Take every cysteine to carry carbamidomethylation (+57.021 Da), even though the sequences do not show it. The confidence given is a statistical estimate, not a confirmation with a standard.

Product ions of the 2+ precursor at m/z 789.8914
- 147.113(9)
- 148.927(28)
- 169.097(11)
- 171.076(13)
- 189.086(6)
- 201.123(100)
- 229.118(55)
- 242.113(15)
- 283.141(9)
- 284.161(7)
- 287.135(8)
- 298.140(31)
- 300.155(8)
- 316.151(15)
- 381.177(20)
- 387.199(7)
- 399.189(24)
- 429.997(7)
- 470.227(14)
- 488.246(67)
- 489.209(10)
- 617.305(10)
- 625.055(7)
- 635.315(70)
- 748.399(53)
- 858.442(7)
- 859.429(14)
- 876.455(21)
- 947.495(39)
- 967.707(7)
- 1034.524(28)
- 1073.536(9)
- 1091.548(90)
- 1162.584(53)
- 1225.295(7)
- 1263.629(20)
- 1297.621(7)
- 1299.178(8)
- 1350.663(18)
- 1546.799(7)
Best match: DLSTAGSAQLFTSH[Oxidation]K (medium, 70%)
Measured neutral mass: 1577.768 Da
Annotated peaks: 147.113 (y1); 171.076 (int. ST-18); 189.086 (int. ST); 201.123 (a2); 229.118 (b2); 283.141 (y2-17); 287.135 (int. SAQ); 298.140 (b3-18); 316.151 (b3); 387.199 (y3); 399.189 (b4-18); 470.227 (b5-18); 488.246 (y4); 489.209 (int. FTSH[Oxidation]); 617.305 (y5-18); 635.315 (y5); 748.399 (y6); 858.442 (y7-18); 859.429 (y7-17); 876.455 (y7); 947.495 (y8); 1034.524 (y9); 1162.584 (y11); 1263.629 (y12); 1350.663 (y13)

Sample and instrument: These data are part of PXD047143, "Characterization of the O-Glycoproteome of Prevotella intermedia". Sample from Prevotella intermedia ATCC 25611 = DSM 20706. Conditions of this sample: strain: ATCC 25611. Digestion was done with trypsin. Acquired on Orbitrap Fusion Lumos.